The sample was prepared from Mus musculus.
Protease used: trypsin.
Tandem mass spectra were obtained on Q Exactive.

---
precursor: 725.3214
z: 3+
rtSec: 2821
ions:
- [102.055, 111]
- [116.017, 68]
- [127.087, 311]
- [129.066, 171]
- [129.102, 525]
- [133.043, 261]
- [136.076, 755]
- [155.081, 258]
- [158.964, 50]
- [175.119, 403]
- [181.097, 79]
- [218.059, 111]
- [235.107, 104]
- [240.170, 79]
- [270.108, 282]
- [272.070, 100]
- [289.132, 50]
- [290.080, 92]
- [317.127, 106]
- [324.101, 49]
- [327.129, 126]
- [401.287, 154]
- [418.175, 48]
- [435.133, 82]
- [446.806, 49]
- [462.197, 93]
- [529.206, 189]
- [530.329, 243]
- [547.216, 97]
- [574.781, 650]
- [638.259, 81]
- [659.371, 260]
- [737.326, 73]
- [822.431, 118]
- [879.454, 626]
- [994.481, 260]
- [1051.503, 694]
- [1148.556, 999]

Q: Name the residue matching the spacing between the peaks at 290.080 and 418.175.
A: That is a gap of 128.095, so it matches lysine (K) (residue mass 128.095).

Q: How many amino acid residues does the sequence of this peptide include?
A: 18 residues long.

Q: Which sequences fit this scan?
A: {"EC[Carbamidomethyl]KEYC[Carbamidomethyl]GVPGDGYEELIR": "99%"}

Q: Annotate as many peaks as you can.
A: 1148.556 = y10, 136.076 = Imm-Y, 1051.503 = y9, 574.781 = y10++, 879.454 = y7, 175.119 = y1, 127.087 = int(PG-CO), 270.108 = int(PGD), 133.043 = Imm-C(cam), 659.371 = y5, 994.481 = y8, 155.081 = int(PG), 530.329 = y4, 529.206 = b4-H2O, 401.287 = y3, 327.129 = int(PGDG), 822.431 = y6, 102.055 = a1, 218.059 = int(C[Carbamidomethyl]G), 317.127 = int(C[Carbamidomethyl]GV), 272.070 = b2-H2O, 547.216 = b4, 290.080 = b2, 289.132 = int(C[Carbamidomethyl]K), 324.101 = int(YC[Carbamidomethyl]), 418.175 = b3

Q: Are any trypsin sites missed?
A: The missed-cleavage count is 1, with no cut after K3.

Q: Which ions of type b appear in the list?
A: b2, b3 and b4.

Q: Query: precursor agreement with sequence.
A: Calculated m/z 725.3225 implies an error of -1.5 ppm.

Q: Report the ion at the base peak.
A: m/z 1148.556, ion y10, the last 10 residues (PGDGYEELIR), charge 1+.